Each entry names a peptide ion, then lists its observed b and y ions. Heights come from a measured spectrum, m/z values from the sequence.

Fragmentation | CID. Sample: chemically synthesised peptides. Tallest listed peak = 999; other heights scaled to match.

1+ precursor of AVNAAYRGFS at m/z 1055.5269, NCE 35
310.140 | 2 y3
356.193 | 46 b4
427.230 | 89 b5
466.241 | 66 y4
590.293 | 95 b6
629.304 | 93 y5
700.341 | 103 y6
746.394 | 999 b7
771.378 | 177 y7
803.416 | 162 b8
885.421 | 152 y8
950.484 | 830 b9
984.490 | 19 y9

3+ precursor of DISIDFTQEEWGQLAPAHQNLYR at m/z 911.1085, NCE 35
283.158 | 1 y4^2
316.150 | 35 b3
338.182 | 5 y2
347.188 | 3 y5^2
415.717 | 16 y6^2
429.234 | 15 b4
451.236 | 6 y7^2
451.266 | 6 y3
499.762 | 178 y8^2
535.281 | 81 y9^2
544.261 | 34 b5
565.309 | 21 y4
591.823 | 33 y10^2
655.852 | 17 y11^2
684.363 | 87 y12^2
691.330 | 25 b6
693.368 | 26 y5
777.402 | 94 y13^2
792.377 | 32 b7
830.427 | 29 y6
841.924 | 77 y14^2
920.436 | 7 b8
970.474 | 175 y16^2
998.517 | 49 y8
1020.998 | 327 y17^2
1049.479 | 27 b9
1069.554 | 22 y9
1084.008 | 6 b19^2
1094.532 | 282 y18^2
1141.030 | 5 b20^2
1152.046 | 999 y19^2
1178.521 | 16 b10
1182.638 | 8 y10
1197.572 | 8 b21^2
1208.588 | 160 y20^2
1252.104 | 528 y21^2
1279.103 | 5 b22^2
1308.646 | 6 y22^2
1310.696 | 6 y11
1364.600 | 14 b11
1367.718 | 5 y12
1421.622 | 4 b12
1549.681 | 6 b13
1553.797 | 3 y13
1662.765 | 15 b14
1682.840 | 1 y14
1733.802 | 18 b15

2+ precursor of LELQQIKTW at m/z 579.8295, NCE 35
205.097 | 306 y1
243.134 | 629 b2
274.166 | 1 y4^2
306.145 | 838 y2
338.195 | 19 y5^2
356.218 | 200 b3
402.224 | 17 y6^2
427.261 | 11 b7^2
434.240 | 971 y3
458.766 | 402 y7^2
477.785 | 142 b8^2
484.277 | 196 b4
523.287 | 25 y8^2
547.324 | 470 y4
612.335 | 293 b5
675.382 | 533 y5
725.419 | 999 b6
803.441 | 372 y6
853.514 | 466 b7
916.525 | 722 y7
954.562 | 818 b8
1045.568 | 39 y8

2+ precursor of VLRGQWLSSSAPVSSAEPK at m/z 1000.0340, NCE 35
369.261 | 20 b3
373.208 | 11 y3
426.282 | 6 b4
443.237 | 8 y9^2
444.245 | 30 y4
514.288 | 3 b9^2
530.269 | 3 y11^2
531.277 | 44 y5
554.341 | 36 b5
557.804 | 4 b10^2
593.322 | 6 b11^2
618.309 | 123 y6
630.328 | 84 y13^2
717.378 | 12 y7
723.367 | 8 y14^2
740.420 | 56 b6
778.415 | 14 b15^2
787.396 | 15 y15^2
814.430 | 296 y8
815.907 | 85 y16^2
853.504 | 171 b7
878.455 | 35 b17^2
885.468 | 103 y9
926.981 | 21 b18^2
940.536 | 95 b8
950.500 | 20 y18^2
972.500 | 108 y10
1027.568 | 62 b9
1059.532 | 69 y11
1114.600 | 101 b10
1146.564 | 134 y12
1185.637 | 531 b11
1259.648 | 55 y13
1282.690 | 21 b12
1381.759 | 240 b13
1445.727 | 28 y14
1468.791 | 63 b14
1555.823 | 65 b15
1573.786 | 5 y15
1626.860 | 140 b16
1630.807 | 54 y16
1755.902 | 999 b17
1786.908 | 1 y17
1852.955 | 5 b18

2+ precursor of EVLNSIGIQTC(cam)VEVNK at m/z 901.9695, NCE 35
261.156 | 32 y2
342.202 | 15 b3
360.224 | 52 y3
456.245 | 30 b4
489.240 | 144 y8^2
489.267 | 144 y4
543.277 | 49 b5
574.292 | 4 y10^2
588.335 | 54 y5
656.361 | 107 b6
674.350 | 17 y12^2
713.383 | 26 b7
731.372 | 79 y13^2
748.366 | 151 y6
787.914 | 252 y14^2
826.467 | 88 b8
837.448 | 34 y15^2
849.413 | 250 y7
954.525 | 32 b9
977.472 | 470 y8
1055.573 | 39 b10
1090.556 | 137 y9
1147.578 | 999 y10
1215.604 | 39 b11
1260.662 | 162 y11
1314.672 | 77 b12
1347.694 | 140 y12
1443.715 | 80 b13
1461.737 | 65 y13
1542.783 | 91 b14
1574.821 | 5 y14
1656.826 | 25 b15
1673.889 | 2 y15

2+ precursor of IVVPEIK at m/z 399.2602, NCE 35
147.113 | 4 y1
213.160 | 416 b2
260.197 | 61 y2
293.184 | 17 y5^2
312.228 | 107 b3
342.718 | 3 y6^2
389.239 | 1 y3
409.281 | 1 b4
486.292 | 262 y4
538.324 | 37 b5
585.361 | 999 y5
651.408 | 7 b6
684.429 | 56 y6

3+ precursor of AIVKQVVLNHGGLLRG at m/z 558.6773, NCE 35
173.116 | 43 y3^2
185.128 | 110 b2
232.140 | 26 y2
258.169 | 26 y5^2
284.197 | 58 b3
320.213 | 17 b6^2
345.224 | 65 y3
355.209 | 304 y7^2
412.230 | 209 y8^2
412.292 | 209 b4
426.289 | 69 b8^2
458.309 | 148 y4
468.772 | 166 y9^2
483.311 | 540 b9^2
515.330 | 293 y5
518.307 | 288 y10^2
540.350 | 999 b5
551.840 | 191 b10^2
567.841 | 185 y11^2
572.352 | 690 y6
580.351 | 67 b11^2
608.862 | 129 b12^2
631.870 | 501 y12^2
639.419 | 103 b6
665.404 | 41 b13^2
695.917 | 307 y13^2
709.410 | 201 y7
721.946 | 57 b14^2
738.487 | 278 b7
745.452 | 366 y14^2
799.996 | 70 b15^2
823.453 | 112 y8
851.571 | 86 b8
936.537 | 81 y9
965.614 | 128 b9
1035.606 | 27 y10
1102.673 | 2 b10
1134.674 | 7 y11
1159.695 | 1 b11
1262.733 | 4 y12

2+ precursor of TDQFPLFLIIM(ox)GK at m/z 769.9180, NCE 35
217.082 | 4 b2
345.140 | 107 b3
351.170 | 53 y3
419.249 | 10 y7^2
464.254 | 177 y4
492.209 | 264 b4
524.317 | 19 y9^2
577.338 | 148 y5
589.262 | 12 b5
597.851 | 30 y10^2
661.881 | 103 y11^2
690.422 | 131 y6
702.346 | 36 b6
719.394 | 9 y12^2
837.490 | 94 y7
849.414 | 52 b7
950.574 | 36 y8
962.498 | 73 b8
1047.627 | 999 y9
1075.582 | 78 b9
1188.666 | 42 b10
1194.696 | 161 y10
1322.754 | 12 y11
1335.702 | 26 b11
1392.723 | 4 b12
1437.781 | 1 y12